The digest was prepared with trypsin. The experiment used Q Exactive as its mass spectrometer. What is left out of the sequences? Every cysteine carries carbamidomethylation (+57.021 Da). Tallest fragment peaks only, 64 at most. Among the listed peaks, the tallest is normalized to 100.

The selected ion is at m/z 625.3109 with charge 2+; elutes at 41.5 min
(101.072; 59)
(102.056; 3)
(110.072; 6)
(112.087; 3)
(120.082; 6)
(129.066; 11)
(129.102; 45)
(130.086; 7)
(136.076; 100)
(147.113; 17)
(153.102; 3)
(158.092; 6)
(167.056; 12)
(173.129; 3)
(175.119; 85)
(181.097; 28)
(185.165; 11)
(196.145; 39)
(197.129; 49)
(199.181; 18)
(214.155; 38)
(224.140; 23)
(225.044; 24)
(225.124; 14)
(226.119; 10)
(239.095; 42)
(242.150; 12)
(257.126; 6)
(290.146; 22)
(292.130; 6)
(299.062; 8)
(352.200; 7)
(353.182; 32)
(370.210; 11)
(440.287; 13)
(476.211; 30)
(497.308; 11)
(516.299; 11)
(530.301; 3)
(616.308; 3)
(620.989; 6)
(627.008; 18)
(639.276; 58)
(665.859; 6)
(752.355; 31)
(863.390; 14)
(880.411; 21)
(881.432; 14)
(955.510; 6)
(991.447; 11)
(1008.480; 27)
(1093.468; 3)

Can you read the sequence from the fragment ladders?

The neutral mass calculated from the precursor m/z 625.3109 and charge 2+ is 1248.607 Da.

From a start of water plus a proton (19.018), the y ions read from the C-terminal end:
y1 175.119: +156.101 = R
y2 290.146: +115.027 = D
y ion 476.211: +186.065 = tentatively W, or A + D, or E + G, order unknown
y ion 639.276: +163.065 = Y
y ion 752.355: +113.079 = L/I
y ion 880.411: +128.056 = Q
y ion 1008.480: +128.069 = Q
Gap from the last y ion to MH+: 241.13 = tentatively L/I + Q, order unknown

b-ion ladder, read starting at the N-terminus, from a single proton (1.007):
b2 242.150: +241.143 = tentatively L/I + Q, order unknown
b3 370.210: +128.060 = Q

So far the sequence reads {241.143}QQLY{186.065}DR, with masses in place of the unread parts. L = Leu or Ile.

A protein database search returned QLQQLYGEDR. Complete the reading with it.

The gap of 241.143 is QL, calculated 241.143.
The gap of 186.065 is GE, calculated 186.064.
Calculated mass 1248.610 Da; observed 1248.607 Da.

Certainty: confident
Matched peaks:
a1 101.07
immonium E 102.06
immonium R-NH3 112.09
immonium Y 136.08
y1-NH3 158.09
y1 175.12
a2 214.16
b2-H2O 224.14
b2-NH3 225.12
b2 242.15
QQ internal 257.13
y2 290.15
b3-H2O 352.20
b3-NH3 353.18
b3 370.21
y4 476.21
parent-H2O++ 616.31
y5 639.28
y6 752.36
y7-NH3 863.39
y7 880.41
y8-NH3 991.45
y8 1008.48